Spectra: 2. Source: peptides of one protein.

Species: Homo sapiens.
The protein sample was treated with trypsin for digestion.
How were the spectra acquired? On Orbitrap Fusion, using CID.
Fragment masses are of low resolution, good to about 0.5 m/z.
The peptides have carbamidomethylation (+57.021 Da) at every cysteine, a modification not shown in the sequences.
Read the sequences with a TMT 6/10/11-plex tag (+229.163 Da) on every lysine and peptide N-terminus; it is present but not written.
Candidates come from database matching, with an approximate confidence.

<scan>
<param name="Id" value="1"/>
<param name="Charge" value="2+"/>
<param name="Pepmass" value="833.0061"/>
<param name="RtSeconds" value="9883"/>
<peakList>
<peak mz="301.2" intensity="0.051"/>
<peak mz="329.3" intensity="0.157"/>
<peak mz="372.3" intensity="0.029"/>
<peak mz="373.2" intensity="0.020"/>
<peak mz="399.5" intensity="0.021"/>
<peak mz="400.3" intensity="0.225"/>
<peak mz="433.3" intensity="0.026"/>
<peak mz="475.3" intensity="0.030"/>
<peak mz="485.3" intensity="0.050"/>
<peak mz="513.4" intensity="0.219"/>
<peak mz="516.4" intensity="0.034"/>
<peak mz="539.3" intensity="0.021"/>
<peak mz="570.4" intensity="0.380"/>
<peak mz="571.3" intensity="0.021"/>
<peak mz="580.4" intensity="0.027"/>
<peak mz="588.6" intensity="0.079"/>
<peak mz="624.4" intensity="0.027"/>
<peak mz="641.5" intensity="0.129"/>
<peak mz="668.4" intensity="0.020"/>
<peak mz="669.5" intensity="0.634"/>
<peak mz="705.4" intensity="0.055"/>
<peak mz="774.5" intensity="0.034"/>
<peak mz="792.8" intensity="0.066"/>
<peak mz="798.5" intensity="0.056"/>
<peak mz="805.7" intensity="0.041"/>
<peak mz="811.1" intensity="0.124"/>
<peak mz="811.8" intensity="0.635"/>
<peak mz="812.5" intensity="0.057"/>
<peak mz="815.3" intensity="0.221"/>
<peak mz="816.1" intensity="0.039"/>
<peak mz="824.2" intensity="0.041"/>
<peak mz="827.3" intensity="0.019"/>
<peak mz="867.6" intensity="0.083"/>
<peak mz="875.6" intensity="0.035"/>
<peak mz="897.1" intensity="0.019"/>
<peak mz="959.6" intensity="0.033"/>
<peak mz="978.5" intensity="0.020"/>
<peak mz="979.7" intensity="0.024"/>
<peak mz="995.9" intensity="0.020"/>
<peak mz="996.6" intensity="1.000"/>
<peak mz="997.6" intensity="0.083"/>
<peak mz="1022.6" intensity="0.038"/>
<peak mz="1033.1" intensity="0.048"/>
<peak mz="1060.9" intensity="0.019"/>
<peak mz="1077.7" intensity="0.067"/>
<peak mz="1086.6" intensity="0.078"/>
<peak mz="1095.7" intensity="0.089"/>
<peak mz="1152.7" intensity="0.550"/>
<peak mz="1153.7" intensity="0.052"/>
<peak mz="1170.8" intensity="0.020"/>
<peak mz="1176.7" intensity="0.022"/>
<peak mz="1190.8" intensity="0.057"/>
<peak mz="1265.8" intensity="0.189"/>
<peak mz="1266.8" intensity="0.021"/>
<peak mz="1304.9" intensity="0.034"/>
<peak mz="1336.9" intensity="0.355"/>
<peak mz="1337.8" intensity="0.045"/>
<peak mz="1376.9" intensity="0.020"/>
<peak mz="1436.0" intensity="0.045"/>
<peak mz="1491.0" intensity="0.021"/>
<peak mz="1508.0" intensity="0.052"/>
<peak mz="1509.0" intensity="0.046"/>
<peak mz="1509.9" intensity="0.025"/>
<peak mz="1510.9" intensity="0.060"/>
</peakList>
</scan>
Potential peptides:
#1 VAIGVPTPIINWR (prob. 99%)
Matched peaks:
a1: 301.2
b1: 329.3
a2: 372.3
b2: 400.3
y3: 475.3
b3: 513.4
b4: 570.4
a5: 641.5
b5: 669.5
y6: 798.5
p-H2O++: 824.2
b7: 867.6
y8-H2O: 978.5
y8: 996.6
y8 13C: 997.6
y9: 1095.7
y10: 1152.7
y10 13C: 1153.7
b10: 1190.8
y11: 1265.8
y11 13C: 1266.8
b11: 1304.9
y12: 1336.9
y12 13C: 1337.8
b12: 1491.0

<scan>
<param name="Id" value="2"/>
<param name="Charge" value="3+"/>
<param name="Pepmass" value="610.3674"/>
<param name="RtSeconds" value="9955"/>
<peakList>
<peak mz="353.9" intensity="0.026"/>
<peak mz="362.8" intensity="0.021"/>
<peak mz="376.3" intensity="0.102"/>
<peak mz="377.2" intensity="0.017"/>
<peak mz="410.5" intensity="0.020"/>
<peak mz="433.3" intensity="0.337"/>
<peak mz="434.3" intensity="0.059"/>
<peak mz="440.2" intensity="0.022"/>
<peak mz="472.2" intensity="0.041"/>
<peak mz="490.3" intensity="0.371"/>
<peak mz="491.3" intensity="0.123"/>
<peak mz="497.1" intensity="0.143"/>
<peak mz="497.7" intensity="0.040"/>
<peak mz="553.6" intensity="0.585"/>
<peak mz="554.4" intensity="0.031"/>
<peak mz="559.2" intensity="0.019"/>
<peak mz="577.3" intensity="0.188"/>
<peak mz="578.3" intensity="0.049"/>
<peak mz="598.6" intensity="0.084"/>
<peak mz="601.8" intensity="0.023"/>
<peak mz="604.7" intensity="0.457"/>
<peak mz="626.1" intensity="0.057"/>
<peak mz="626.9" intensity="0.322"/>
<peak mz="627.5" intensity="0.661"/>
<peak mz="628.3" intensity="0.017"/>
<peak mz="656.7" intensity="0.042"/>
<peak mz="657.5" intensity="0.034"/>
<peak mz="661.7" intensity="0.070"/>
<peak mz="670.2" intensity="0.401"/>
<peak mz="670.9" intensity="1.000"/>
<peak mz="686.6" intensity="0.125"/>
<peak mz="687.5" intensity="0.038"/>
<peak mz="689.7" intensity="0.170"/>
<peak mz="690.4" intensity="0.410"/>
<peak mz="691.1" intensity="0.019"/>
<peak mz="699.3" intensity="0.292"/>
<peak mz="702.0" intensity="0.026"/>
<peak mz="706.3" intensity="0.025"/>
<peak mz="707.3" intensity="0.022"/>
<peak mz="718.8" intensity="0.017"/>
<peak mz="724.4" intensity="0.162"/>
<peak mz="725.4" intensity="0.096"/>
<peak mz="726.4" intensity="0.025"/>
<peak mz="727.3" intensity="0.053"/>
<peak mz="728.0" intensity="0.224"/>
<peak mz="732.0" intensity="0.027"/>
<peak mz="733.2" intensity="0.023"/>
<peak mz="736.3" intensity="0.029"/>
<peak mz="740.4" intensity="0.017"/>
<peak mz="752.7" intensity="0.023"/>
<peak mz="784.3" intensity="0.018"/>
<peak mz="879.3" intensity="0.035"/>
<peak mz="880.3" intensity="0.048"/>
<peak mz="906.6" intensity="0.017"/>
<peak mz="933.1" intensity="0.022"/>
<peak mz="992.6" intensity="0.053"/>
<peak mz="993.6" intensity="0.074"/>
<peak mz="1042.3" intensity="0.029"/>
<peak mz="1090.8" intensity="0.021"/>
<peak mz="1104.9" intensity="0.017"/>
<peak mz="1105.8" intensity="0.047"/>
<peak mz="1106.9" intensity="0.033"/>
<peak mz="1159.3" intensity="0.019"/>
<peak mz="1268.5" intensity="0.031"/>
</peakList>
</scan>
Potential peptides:
#1 PLAPDGVLLFSGGK (prob. 99%)
Matched peaks:
y1: 376.3
y1 13C: 377.2
y2: 433.3
y2 13C: 434.3
y3: 490.3
y3 13C: 491.3
b8++: 497.1
b9++ or y9++: 553.6
y4: 577.3
y4 13C: 578.3
p-H2O+++: 604.7
b10++: 626.9
b11++: 670.2
y12-H2O++: 686.6
b12++: 699.3
y5: 724.4
y5 13C: 725.4
b7: 879.3
b8: 992.6

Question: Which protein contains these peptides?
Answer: Basement membrane-specific heparan sulfate proteoglycan core protein (HSPG2, P98160).